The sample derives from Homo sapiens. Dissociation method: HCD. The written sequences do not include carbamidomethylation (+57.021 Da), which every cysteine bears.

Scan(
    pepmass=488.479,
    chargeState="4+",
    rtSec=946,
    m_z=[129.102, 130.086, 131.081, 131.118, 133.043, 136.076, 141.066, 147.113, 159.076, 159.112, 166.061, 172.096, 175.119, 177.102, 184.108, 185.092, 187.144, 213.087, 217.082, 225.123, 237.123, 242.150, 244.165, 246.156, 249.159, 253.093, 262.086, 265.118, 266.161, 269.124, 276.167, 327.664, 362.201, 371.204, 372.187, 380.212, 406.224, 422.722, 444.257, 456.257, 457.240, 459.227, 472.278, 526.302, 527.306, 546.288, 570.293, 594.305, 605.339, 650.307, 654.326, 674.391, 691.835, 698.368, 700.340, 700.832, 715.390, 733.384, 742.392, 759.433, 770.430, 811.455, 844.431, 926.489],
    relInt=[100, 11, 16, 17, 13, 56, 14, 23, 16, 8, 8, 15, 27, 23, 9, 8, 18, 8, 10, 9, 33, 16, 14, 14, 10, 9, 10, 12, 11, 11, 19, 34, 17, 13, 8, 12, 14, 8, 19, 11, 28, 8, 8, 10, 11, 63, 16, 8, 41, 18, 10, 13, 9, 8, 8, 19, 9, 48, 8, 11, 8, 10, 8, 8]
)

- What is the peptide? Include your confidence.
  GTQTYTCNVDHKPSNTK
Match confidence: 99%

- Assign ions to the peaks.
  129.10 [y1-H2O]; 130.09 [y1-NH3]; 131.08 [a2]; 133.04 [Imm-C(cam)]; 136.08 [Imm-Y]; 141.07 [b2-H2O]; 147.11 [y1]; 159.08 [b2]; 225.12 [y4++]; 269.12 [b3-H2O]; 362.20 [y3]; 406.22 [y7++]; 546.29 [y5]; 570.29 [y10++]; 650.31 [y11++]; 700.83 [y12++]

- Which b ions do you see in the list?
  b2.